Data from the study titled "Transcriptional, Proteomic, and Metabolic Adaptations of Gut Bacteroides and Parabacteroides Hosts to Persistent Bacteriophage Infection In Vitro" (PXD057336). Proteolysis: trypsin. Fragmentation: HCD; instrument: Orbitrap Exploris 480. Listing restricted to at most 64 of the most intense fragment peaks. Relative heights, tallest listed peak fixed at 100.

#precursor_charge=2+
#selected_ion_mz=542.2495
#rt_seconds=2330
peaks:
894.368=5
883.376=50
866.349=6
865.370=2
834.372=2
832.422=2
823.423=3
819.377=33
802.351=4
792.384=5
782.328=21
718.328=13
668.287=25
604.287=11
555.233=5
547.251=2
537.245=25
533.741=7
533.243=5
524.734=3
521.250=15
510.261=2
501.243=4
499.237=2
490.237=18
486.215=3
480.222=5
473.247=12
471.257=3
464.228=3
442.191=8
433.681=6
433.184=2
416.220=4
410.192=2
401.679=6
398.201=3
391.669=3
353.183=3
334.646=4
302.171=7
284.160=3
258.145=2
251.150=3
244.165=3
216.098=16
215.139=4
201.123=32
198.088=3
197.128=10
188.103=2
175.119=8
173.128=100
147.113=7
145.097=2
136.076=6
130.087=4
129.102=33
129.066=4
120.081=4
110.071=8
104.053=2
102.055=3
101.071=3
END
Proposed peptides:
1. SITNMGGTM[+15.9949]R (moderate, 75%)
2. SITNM[+15.9949]GGTMR (very low, 20%)
The peaks do not settle the modification site.
Neutral mass: 1082.484 Da
Assigned peaks (top candidate):
  104.053 Imm-M
  173.128 a2
  175.119 y1
  188.103 internal TN-CO
  197.128 internal IT-H2O
  198.088 internal TN-H2O
  201.123 b2
  215.139 internal IT
  216.098 internal TN
  284.160 b3-H2O
  302.171 b3
  334.646 y6^2+
  391.669 y7^2+
  398.201 b4-H2O
  410.192 y8-CH4SO^2+
  433.184 y8-H2O^2+
  433.681 y8-NH3^2+
  442.191 y8^2+
  473.247 y5-CH4SO
  480.222 y4
  533.243 precursor-H2O^2+
  533.741 precursor-NH3^2+
  537.245 y5
  547.251 b5
  604.287 y6-CH4SO
  668.287 y6
  718.328 y7-CH4SO
  782.328 y7
  819.377 y8-CH4SO
  865.370 y8-H2O
  866.349 y8-NH3
  883.376 y8